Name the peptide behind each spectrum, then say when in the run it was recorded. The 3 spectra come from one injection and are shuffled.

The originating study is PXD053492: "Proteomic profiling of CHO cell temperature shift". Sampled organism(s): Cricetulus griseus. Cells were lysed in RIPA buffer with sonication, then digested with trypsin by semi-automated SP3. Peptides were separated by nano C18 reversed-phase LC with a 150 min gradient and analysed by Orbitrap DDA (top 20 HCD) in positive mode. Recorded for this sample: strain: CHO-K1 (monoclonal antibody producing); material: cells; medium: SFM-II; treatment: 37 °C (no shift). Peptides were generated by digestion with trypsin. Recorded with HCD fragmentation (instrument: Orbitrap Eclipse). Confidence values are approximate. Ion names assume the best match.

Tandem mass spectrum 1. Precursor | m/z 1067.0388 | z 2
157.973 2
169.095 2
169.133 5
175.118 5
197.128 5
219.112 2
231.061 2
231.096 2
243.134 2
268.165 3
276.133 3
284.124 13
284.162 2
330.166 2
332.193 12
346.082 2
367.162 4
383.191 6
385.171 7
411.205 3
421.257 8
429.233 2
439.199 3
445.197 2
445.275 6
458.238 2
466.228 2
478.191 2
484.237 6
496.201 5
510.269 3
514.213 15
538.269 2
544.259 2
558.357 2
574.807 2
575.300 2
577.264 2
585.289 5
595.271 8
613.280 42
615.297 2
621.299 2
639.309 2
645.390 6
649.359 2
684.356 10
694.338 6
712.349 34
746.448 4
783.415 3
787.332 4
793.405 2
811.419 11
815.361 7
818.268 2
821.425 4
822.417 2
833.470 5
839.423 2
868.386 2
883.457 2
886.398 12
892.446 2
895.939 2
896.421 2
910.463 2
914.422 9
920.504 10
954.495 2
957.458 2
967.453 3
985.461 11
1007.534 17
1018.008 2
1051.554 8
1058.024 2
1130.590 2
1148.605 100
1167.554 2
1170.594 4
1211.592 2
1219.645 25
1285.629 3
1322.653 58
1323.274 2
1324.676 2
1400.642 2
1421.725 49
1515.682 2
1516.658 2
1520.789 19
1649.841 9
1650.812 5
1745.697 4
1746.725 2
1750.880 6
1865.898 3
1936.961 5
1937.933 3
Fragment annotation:
175.118	y(1) +R
421.257	y(3) +FV
649.359	y(5) +ID
883.457	y(7) +AY
954.495	y(8) +A
1051.554	y(9) +P
1148.605	y(10) +P
574.807	y(10)^2
1219.645	y(11) +A
1322.653	y(12) +C
1421.725	y(13) +V
1520.789	y(14) +V
1649.841	y(15) +E
1750.880	y(16) +T
1865.898	y(17) +D
1936.961	y(18) +A
197.128	b(2) +VP
268.165	b(3) +A
383.191	b(4) +D
484.237	b(5) +T
613.280	b(6) +E
712.349	b(7) +V
811.419	b(8) +V
914.422	b(9) +C
985.461	b(10) +A
1130.590	y(10)-H2O
466.228	b(5)-H2O
595.271	b(6)-H2O
694.338	b(7)-H2O
793.405	b(8)-H2O
896.421	b(9)-H2O
967.453	b(10)-H2O
169.133	a(2)
585.289	a(6)
684.356	a(7)
1058.024	p-H2O^2
169.095	int. PA
231.096	int. TE
284.124	int. PAD
330.166	int. TEV
385.171	int. PADT
429.233	int. TEVV
514.213	int. PADTE
Peptide candidates:
1. VPADTEVVCAPPAAYIDFVR (almost certain, 99%)
Recorded at 116.2 min

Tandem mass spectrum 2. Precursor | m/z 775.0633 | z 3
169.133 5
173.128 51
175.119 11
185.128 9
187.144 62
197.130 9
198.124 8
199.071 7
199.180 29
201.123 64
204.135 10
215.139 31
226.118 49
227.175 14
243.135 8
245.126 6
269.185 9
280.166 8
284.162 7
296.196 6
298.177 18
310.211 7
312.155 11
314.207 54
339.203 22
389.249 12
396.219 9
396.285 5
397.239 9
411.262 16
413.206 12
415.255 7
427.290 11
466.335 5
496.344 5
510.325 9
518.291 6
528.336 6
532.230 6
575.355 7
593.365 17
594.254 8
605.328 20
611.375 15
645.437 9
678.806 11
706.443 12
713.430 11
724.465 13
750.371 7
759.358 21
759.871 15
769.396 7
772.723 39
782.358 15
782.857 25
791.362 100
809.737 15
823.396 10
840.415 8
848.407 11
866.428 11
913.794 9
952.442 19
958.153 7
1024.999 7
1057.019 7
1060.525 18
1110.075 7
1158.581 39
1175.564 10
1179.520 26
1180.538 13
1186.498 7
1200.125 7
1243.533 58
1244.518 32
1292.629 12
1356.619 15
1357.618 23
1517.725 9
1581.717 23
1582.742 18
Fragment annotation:
175.119	y(1) +R
389.249	y(3) +TL
518.291	y(4) +E
605.328	y(5) +S
823.396	y(6) +W(diox)
952.442	y(7) +E
1186.498	y(9) +SM(ox)
1243.533	y(10) +G
1356.619	y(11) +I
678.806	y(11)^2
1581.717	y(13) +PQ
791.362	y(13)^2
201.123	b(2) +SL
314.207	b(3) +L
427.290	b(4) +L
528.336	b(5) +T
1179.520	y(10)-CH4SO
1517.725	y(13)-CH4SO
759.358	y(13)-CH4SO^2
782.358	y(13)-H2O^2
782.857	y(13)-NH3^2
1110.075	y(19)-NH3^2
296.196	b(3)-H2O
510.325	b(5)-H2O
611.375	b(6)-H2O
724.465	b(7)-H2O
173.128	a(2)
769.396	p-NH3^3
187.144	int. LT-CO
197.130	int. LT-H2O
198.124	int. PQ-CO
199.180	int. LL-CO
215.139	int. LT
226.118	int. PQ
227.175	int. LL
339.203	int. IPQ
1357.618	y(11)+i
Peptide candidates:
1. SLLLTTIPQIGSM(ox)EW(diox)SETLR (highly likely, 90%)
Recorded at 132.5 min

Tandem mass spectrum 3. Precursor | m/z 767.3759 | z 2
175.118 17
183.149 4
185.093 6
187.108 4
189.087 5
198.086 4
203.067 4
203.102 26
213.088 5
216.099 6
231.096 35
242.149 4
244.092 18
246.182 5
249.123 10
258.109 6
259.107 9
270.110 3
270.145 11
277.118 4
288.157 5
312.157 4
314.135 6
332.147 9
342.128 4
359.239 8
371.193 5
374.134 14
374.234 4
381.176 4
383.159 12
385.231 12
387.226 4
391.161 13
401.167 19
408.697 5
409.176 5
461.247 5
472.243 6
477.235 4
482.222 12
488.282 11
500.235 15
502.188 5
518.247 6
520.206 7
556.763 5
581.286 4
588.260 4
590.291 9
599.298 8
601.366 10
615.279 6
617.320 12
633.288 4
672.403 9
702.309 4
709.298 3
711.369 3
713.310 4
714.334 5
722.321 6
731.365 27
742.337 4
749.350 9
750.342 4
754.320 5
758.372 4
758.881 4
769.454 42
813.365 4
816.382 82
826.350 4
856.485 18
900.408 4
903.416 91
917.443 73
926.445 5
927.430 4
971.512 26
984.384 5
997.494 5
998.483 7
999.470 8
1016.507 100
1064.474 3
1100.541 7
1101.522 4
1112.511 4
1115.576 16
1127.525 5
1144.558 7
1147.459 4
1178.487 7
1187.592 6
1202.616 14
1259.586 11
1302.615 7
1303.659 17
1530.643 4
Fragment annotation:
246.182	y(2) +VK
374.234	y(3) +Q
731.365	y(6) +NNE
1016.507	y(8) +VW
1115.576	y(9) +V
1202.616	y(10) +S
1303.659	y(11) +T
231.096	b(2) +TE
332.147	b(3) +T
518.247	b(5) +SV
617.320	b(6) +V
917.443	b(8) +WN
714.334	y(6)-NH3
999.470	y(8)-NH3
213.088	b(2)-H2O
314.135	b(3)-H2O
401.167	b(4)-H2O
500.235	b(5)-H2O
599.298	b(6)-H2O
900.408	b(8)-NH3
203.102	a(2)
758.372	p-H2O^2
758.881	p-NH3^2
270.145	int. TSV-H2O
288.157	int. TSV
387.226	int. TSVV
Peptide candidates:
1. TETSVVWNNEQVK (almost certain, 99%)
Recorded at 58.6 min